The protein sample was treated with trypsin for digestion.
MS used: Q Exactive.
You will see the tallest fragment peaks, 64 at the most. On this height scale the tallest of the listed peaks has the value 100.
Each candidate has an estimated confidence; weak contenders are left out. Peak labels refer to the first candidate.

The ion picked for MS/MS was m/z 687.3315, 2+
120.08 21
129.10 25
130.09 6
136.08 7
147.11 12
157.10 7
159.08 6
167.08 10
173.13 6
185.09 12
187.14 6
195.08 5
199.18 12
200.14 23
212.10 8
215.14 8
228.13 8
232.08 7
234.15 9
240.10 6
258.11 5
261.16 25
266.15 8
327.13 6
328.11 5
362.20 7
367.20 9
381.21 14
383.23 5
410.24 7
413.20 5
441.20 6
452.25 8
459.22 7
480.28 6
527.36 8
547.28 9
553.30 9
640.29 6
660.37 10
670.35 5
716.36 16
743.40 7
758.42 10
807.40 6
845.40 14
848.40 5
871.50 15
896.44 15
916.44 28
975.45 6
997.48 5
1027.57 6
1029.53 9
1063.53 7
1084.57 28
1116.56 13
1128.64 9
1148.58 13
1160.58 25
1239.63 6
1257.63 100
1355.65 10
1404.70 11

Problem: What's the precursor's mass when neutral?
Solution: Mass (neutral) 1372.648 Da, computed as (m/z − 1.00728) × 2.

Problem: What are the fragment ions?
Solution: 147.11 y1 +K; 234.15 y2 +S; 381.21 y3 +F; 452.25 y4 +A; 553.30 y5 +T; 716.36 y6 +Y; 845.40 y7 +E; 916.44 y8 +A; 1029.53 y9 +L; 1116.56 y10 +S; 258.11 b2 +QE; 129.10 y1-H2O; 130.09 y1-NH3; 240.10 b2-H2O; 327.13 b3-H2O; 328.11 b3-NH3; 441.20 b4-NH3; 640.29 b6-H2O; 975.45 b9-H2O; 120.08 Imm-F; 136.08 Imm-Y

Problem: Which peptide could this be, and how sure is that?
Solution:
#1 QESLAEYTAFSK - 0.99

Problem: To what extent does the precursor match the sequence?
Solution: By calculation the m/z is 687.3328, which means an error of -1.9 ppm.

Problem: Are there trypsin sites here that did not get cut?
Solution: None were missed.

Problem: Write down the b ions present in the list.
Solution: b2.

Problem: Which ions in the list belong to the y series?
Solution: y1, y2, y3, y4, y5, y6, y7, y8, y9 and y10.